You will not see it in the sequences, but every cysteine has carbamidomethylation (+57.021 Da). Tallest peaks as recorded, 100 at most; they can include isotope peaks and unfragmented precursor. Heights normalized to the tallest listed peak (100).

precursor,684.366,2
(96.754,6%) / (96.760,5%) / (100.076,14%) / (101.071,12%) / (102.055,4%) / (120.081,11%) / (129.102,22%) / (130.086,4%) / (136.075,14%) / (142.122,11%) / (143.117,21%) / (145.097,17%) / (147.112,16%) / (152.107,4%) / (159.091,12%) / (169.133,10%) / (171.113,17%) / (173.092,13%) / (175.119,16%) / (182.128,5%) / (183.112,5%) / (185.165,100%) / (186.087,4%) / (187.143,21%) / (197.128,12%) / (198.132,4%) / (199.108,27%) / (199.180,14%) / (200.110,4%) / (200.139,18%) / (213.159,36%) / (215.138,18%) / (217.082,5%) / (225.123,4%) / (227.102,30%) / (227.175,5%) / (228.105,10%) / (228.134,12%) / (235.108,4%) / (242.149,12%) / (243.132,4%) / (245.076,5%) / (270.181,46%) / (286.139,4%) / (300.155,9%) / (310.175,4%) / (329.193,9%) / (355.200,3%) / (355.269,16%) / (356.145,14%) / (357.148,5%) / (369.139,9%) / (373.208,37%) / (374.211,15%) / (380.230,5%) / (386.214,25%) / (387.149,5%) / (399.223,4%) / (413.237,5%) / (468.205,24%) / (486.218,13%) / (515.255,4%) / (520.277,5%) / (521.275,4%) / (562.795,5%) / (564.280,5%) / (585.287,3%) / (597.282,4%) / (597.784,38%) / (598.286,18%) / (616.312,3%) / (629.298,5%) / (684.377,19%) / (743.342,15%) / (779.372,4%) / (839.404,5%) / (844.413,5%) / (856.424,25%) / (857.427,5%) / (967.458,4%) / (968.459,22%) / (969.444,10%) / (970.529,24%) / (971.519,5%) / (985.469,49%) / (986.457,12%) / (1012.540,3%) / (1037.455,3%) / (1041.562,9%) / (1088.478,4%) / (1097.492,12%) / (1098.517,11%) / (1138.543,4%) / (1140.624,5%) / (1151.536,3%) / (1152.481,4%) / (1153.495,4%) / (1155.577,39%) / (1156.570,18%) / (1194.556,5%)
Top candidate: IVGIELNNEGPGR - 0.99
Formula: C58H98N18O20
Matched intensity: 34%
Cleavages seen: 10 of 12
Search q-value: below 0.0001
Neutral mass: 1366.717 Da
Stretches of unproven order: I1-V2, P11-G12
Marked peaks: y1 = 175.119; y3 = 329.193; y4 = 386.214; y5 = 515.255; y6 = 629.298; y7 = 743.342; y8 = 856.424; y9 = 985.469; y11 = 1155.577; b2 = 213.159; b3 = 270.181; y8-NH3 = 839.404; y9-H2O = 967.458; y11-NH3 = 1138.543; a2 = 185.165; int GIE = 300.155; int VGIE = 399.223; int GIEL = 413.237; Imm-E = 102.055; y8 iso1 = 857.427; y11 iso1 = 1156.570

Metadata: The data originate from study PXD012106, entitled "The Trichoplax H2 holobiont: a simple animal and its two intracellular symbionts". This sample is of Trichoplax sp. H2 origin. Sample conditions: material: whole animals. Digestion protease: trypsin. Setup: Q Exactive, HCD.